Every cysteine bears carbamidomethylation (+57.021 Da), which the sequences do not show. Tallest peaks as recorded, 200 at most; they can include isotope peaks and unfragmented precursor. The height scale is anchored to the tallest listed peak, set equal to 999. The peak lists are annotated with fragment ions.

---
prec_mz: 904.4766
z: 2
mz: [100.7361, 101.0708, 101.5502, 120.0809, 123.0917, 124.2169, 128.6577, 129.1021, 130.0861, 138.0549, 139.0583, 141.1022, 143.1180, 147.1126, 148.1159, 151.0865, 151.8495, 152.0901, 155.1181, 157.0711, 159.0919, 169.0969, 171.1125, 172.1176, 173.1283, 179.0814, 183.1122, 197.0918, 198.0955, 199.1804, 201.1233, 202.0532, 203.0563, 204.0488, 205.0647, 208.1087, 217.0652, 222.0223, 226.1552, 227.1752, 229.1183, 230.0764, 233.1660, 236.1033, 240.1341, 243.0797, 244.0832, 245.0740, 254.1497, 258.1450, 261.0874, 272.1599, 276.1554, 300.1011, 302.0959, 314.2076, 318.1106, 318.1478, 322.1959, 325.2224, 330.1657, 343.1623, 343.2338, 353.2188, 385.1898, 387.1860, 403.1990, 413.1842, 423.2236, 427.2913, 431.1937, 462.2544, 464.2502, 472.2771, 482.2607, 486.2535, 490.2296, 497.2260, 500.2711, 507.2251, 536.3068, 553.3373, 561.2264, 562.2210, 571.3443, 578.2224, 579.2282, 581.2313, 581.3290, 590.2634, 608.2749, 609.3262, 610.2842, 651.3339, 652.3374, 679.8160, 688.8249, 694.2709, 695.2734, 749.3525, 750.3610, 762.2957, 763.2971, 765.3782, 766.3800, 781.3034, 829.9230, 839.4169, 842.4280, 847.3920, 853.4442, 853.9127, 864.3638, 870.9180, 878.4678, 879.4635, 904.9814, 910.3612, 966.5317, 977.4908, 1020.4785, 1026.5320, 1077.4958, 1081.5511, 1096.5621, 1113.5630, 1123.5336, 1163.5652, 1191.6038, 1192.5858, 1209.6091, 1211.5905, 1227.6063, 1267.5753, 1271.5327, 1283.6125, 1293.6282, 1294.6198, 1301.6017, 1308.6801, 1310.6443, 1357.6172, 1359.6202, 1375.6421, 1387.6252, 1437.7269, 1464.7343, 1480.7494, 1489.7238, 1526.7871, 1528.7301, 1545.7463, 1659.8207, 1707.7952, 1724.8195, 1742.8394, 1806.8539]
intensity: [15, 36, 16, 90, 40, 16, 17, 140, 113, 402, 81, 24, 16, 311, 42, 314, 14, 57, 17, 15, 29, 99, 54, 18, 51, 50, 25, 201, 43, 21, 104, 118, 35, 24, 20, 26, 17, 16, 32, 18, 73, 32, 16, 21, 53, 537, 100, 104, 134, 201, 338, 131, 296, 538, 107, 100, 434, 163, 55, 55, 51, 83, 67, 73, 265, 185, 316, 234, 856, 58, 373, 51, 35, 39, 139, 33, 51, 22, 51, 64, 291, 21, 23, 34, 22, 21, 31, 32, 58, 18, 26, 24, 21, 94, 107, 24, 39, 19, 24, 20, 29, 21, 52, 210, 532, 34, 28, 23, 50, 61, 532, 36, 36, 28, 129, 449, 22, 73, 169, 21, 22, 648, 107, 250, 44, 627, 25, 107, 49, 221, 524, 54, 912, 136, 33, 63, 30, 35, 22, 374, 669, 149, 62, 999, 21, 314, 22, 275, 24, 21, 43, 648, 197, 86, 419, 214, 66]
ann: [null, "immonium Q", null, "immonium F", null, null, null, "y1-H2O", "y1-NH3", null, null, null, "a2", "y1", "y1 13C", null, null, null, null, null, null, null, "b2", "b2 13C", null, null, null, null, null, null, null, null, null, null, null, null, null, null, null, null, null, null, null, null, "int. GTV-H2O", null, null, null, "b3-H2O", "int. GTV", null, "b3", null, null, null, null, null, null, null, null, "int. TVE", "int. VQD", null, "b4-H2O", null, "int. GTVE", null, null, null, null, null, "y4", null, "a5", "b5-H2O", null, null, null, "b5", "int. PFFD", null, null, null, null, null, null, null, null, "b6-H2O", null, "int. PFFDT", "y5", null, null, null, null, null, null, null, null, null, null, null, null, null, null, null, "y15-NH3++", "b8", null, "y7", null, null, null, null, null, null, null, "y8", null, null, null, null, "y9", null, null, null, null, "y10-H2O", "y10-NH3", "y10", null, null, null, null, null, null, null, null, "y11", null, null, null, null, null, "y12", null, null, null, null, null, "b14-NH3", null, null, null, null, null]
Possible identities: {"LGTVEVQDLPFFDTVK": 0.50, "IGTVEVQDLPFFDTVK": 0.50}
Mass alone cannot separate the I and L versions.
Observed mass: 1806.939 Da

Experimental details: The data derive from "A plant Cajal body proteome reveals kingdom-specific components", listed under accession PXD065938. Species sampled: Nicotiana benthamiana. Conditions of this sample: material: leaf nuclear fractions and isolated Cajal bodies; extract: fluorescence-activated sorted nuclei and particles, crosslink reversed; method: label-free, Orbitrap Exploris 480, top20 HCD; pooled peak list. The protease here was trypsin. Processing: isotope clusters collapsed and converted to charge 1; other peaks left as measured.